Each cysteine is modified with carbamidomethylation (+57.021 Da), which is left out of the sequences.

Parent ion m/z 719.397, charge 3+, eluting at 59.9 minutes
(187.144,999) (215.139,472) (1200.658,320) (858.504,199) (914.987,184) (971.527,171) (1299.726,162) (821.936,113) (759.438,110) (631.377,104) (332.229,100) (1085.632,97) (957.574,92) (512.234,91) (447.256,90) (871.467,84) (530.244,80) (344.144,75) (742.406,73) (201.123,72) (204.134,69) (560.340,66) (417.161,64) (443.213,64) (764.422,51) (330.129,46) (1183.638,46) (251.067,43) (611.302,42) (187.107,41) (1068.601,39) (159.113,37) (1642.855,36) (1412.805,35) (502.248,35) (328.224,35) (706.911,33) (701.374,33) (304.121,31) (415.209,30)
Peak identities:
mz,ion
187.107,y2-NH3
187.144,a2
201.123,int. LS
204.134,y2
215.139,b2
328.224,b3
330.129,int. VDD
332.229,y3
344.144,int. DDL
417.161,int. SVDD
443.213,int. VDDL
447.256,y4
560.340,y5
631.377,y6
706.911,y13²⁺
742.406,y7-NH3
759.438,y7
764.422,y14²⁺
821.936,y15²⁺
858.504,y8
871.467,y16²⁺
914.987,y17²⁺
957.574,y9
971.527,y18²⁺
1068.601,y10-NH3
1085.632,y10
1183.638,y11-NH3
1200.658,y11
1299.726,y12
1412.805,y13
1642.855,y15
Candidate: TLLSVDDLVDQVVQALDKGK - secure
Modified residues: none; Chemical formula: C94H162N24O33; Monoisotopic mass: 2155.1736 Da; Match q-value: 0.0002; Protein match: Sulfatase N-terminal domain-containing protein (PMEA_00011906, A0AAU9WUD3); Residues: 278-297; Precursor neutral mass: 2155.169 Da; Order not fixed by the main ion series: T1-L2, G19-K20

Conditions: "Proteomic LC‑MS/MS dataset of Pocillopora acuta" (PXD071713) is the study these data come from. Sample origin: Pocillopora acuta. The study asks which coral proteins change at the onset of metamorphosis, from swimming planula to the metamorphosis-committed settler (stage 4). Pools of larvae from distinct brooding Pocillopora acuta parent colonies were sampled at both stages to consider maternal carry-over effects. The sample: material: whole larvae (pool of 10); time: planula larva. Peptides were produced with trypsin as the protease. Instrument: Q Exactive HF (fragmentation by HCD).